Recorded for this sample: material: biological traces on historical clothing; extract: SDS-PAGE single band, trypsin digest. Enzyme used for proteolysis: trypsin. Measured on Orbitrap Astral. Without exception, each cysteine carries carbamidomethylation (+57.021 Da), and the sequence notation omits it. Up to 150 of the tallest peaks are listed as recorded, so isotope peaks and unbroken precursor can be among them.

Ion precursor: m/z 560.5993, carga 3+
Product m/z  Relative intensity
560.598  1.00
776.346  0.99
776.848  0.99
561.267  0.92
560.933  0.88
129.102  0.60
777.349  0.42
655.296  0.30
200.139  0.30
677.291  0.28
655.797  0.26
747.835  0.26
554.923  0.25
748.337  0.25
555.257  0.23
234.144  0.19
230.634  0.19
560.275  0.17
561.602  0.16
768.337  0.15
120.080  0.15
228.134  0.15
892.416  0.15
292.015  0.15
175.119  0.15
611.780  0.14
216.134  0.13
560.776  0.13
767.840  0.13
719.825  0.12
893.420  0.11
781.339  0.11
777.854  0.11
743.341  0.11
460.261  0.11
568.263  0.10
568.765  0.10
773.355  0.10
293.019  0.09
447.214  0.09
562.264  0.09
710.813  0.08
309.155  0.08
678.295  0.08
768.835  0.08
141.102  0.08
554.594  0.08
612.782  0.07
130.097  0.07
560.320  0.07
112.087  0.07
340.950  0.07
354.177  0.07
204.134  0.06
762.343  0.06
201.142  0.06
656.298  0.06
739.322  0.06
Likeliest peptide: KGGQSSGGNFANDRER - 0.99
Modifications: none | Formula: C66H106N26O26 | Mass error: -0.6 ppm | Bonds covered: 8 of 15 | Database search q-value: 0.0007 | Measured neutral mass: 1678.776 Da | Order not shown by the fragments: G3-Q4, G7-N9, F10-D13, R14-E15
Interpreted peaks: [(112.087, "immonium R-NH3"), (120.080, "immonium F"), (175.119, "y1"), (230.634, "y3 2+"), (354.177, "b4-NH3"), (460.261, "y3"), (554.594, "parent-H2O 3+"), (554.923, "parent-NH3 3+"), (555.257, "parent-NH3 3+ 13C"), (560.598, "parent 3+"), (560.933, "parent 3+ 13C"), (561.267, "parent 3+ 13C2"), (561.602, "parent 3+ 13C3"), (568.263, "y10 2+"), (568.765, "y10 2+ 13C"), (611.780, "y11 2+"), (655.296, "y12 2+"), (655.797, "y12 2+ 13C"), (656.298, "y12 2+ 13C2"), (710.813, "y13-NH3 2+"), (739.322, "y14-NH3 2+"), (743.341, "y6-NH3"), (747.835, "y14 2+"), (748.337, "y14 2+ 13C"), (767.840, "y15-NH3 2+"), (768.337, "y15-NH3 2+ 13C"), (768.835, "y15-NH3 2+ 13C2"), (773.355, "b9"), (776.346, "y15 2+"), (776.848, "y15 2+ 13C"), (777.349, "y15 2+ 13C2"), (777.854, "y15 2+ 13C3")]